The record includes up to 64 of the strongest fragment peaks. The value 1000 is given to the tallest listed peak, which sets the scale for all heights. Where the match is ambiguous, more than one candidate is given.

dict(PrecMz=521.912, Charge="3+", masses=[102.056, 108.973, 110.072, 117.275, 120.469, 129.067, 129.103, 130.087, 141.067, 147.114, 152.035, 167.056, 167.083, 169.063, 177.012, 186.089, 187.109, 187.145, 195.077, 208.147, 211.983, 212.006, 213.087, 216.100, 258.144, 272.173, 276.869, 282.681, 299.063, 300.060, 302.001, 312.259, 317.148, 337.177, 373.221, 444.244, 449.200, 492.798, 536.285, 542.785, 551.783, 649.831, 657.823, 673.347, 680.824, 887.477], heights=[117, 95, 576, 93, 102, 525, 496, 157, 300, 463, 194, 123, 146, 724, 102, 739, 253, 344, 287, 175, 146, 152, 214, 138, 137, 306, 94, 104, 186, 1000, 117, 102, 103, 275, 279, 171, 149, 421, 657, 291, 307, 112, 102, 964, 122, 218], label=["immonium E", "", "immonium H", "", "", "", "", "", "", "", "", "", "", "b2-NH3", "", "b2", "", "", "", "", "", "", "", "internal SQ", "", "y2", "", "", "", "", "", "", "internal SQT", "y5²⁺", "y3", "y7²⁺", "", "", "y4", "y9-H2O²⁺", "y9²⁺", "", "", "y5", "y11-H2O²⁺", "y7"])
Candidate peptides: {"GQEM[Oxidation]SQTIHYTPR": "99%"}
Monoisotopic mass: 1562.7147 Da
Share of listed intensity explained: 46%
Bond coverage: 7 of 12
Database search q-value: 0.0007
Protein: Negative regulator of genetic competence ClpC/MecB (clpC, P37571)
Position in protein: 71-83
Measured neutral mass: 1562.714 Da
Order not fixed by the main ion series: G1-Q2, E3-M4, S5-Q6, T7-I8, P12-R13

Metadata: The biological material was derived from Bacillus subtilis subsp. subtilis str. 168. Experimental condition: strain: 168. Protein cleavage by trypsin. Data acquired on Q Exactive.